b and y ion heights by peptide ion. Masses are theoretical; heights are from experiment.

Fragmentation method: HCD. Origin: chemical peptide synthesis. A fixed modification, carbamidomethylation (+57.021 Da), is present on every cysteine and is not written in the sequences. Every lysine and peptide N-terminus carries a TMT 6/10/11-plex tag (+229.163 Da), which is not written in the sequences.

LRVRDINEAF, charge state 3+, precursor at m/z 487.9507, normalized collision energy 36
166.0863 0.63 (y1)
237.1234 0.07 (y2)
377.7661 0.07 (b4(2+))
435.2796 0.34 (b5(2+))
491.8216 0.08 (b6(2+))
548.8431 0.66 (b7(2+))
613.3644 1.00 (b8(2+))
648.8829 0.13 (b9(2+))
963.4894 0.02 (y8)
1096.6788 0.02 (b7)

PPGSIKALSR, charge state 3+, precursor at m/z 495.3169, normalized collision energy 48
175.1190 1.00 (y1)
262.1510 0.13 (y2)
375.2350 0.09 (y3)
402.2687 0.03 (y5(2+))
446.2722 0.17 (y4)
458.8107 0.03 (y6(2+))
481.2972 0.14 (b3)
519.8392 0.40 (b6(2+))
530.8375 0.04 (y8(2+))
555.3578 0.23 (b7(2+))
568.3292 0.35 (b4)
579.3638 0.29 (y9(2+))
611.8998 0.03 (b8(2+))
655.4158 0.06 (b9(2+))
681.4133 0.09 (b5)
803.5300 0.04 (y5)
1060.6676 0.06 (y8)
1157.7203 0.38 (y9)

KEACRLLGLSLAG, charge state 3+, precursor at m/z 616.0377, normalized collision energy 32
147.0764 0.26 (y2)
358.7390 0.07 (b2(2+))
665.4075 0.04 (b7(2+))
693.9182 0.11 (b8(2+))
750.4603 0.19 (b9(2+))
793.9763 1.00 (b10(2+))
850.5183 0.26 (b11(2+))

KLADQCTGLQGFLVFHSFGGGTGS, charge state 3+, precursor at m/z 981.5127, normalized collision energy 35
163.0713 0.03 (y2)
294.2177 0.06 (b1(2+))
350.7597 0.05 (b2(2+))
386.2783 0.10 (b3(2+))
435.1834 0.04 (y6)
443.7917 1.00 (b4(2+))
507.8210 0.19 (b5(2+))
582.2518 0.05 (y7)
587.4281 0.08 (b1)
587.8364 0.28 (b6(2+))
638.3602 0.23 (b7(2+))
666.8709 0.72 (b8(2+))
669.2839 0.07 (y8)
723.4130 0.40 (b9(2+))
771.5493 0.05 (b3)
787.4423 0.48 (b10(2+))
806.3428 0.20 (y9)
815.9530 0.61 (b11(2+))
886.5762 0.27 (b4)
889.4872 0.67 (b12(2+))
946.0292 0.47 (b13(2+))
995.5634 0.23 (b14(2+))
1014.6348 0.08 (b5)
1052.4796 0.06 (y11)
1137.6271 0.10 (b16(2+))
1174.6654 0.08 (b6)
1181.1431 0.06 (b17(2+))
1275.7131 0.06 (b7)
1332.7346 0.08 (b8)
1369.6536 0.08 (y14)

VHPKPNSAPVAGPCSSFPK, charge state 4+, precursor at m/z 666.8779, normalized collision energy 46
237.1679 0.11 (y2(2+))
329.2386 0.26 (b1)
376.2757 0.42 (y1)
406.9168 0.04 (b7(3+))
430.5959 0.10 (b8(3+))
460.8077 0.31 (b4(2+))
462.9468 0.03 (b9(3+))
466.2975 0.27 (b2)
473.3285 1.00 (y2)
563.3503 0.02 (b3)
566.3556 0.07 (b6(2+))
609.8716 0.14 (b7(2+))
620.3969 0.07 (y3)
645.3901 0.45 (b8(2+))
693.9165 0.12 (b9(2+))
707.4290 0.05 (y4)
743.4507 0.14 (b10(2+))
778.9693 0.06 (b11(2+))
794.4610 0.06 (y5)
807.4800 0.04 (b12(2+))
920.6082 0.04 (b4)

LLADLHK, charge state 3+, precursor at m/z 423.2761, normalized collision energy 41
257.1710 0.57 (y2(2+))
313.7130 0.02 (y3(2+))
343.2543 0.45 (b1)
376.2757 1.00 (y1)
456.3383 0.38 (b2)
513.3347 0.23 (y2)
527.3754 0.19 (b3)
626.4187 0.02 (y3)
642.4024 0.78 (b4)
741.4457 0.02 (y4)
755.4865 0.02 (b5)

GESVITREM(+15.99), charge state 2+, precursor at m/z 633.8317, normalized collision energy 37
166.0532 0.03 (y1)
287.1917 0.02 (b1)
416.2343 0.06 (b2)
486.7874 0.16 (b7(2+))
503.2663 0.08 (b3)
551.3087 0.10 (b8(2+))
602.3347 1.00 (b4)
715.4188 0.24 (b5)
816.4664 0.08 (b6)
851.4291 0.02 (y7)

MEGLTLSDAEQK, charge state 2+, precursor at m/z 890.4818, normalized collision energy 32
361.2107 0.45 (b1)
376.2757 0.43 (y1)
490.2533 0.60 (b2)
504.3343 0.51 (y2)
547.2748 0.31 (b3)
633.3769 0.23 (y3)
660.3588 0.48 (b4)
704.4140 1.00 (y4)
761.4065 0.45 (b5)
819.4410 0.22 (y5)
874.4905 0.31 (b6)
906.4730 0.53 (y6)
961.5226 0.16 (b7)
1019.5571 0.32 (y7)
1076.5496 0.77 (b8)
1120.6047 0.43 (y8)
1147.5867 0.14 (b9)
1233.6888 0.08 (y9)
1276.6293 0.27 (b10)
1290.7102 0.34 (y10)
1404.6879 0.14 (b11)
1419.7528 0.24 (y11)

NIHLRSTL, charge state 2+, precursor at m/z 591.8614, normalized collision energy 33
344.2131 0.70 (b1)
354.2237 0.22 (b4(2+))
432.2743 1.00 (b5(2+))
457.2972 0.59 (b2)
475.7903 0.18 (b6(2+))
476.2827 0.35 (y4)
526.3141 0.64 (b7(2+))
589.3668 0.23 (y5)
594.3561 0.73 (b3)
707.4402 0.24 (b4)
726.4257 0.54 (y6)
839.5098 0.47 (y7)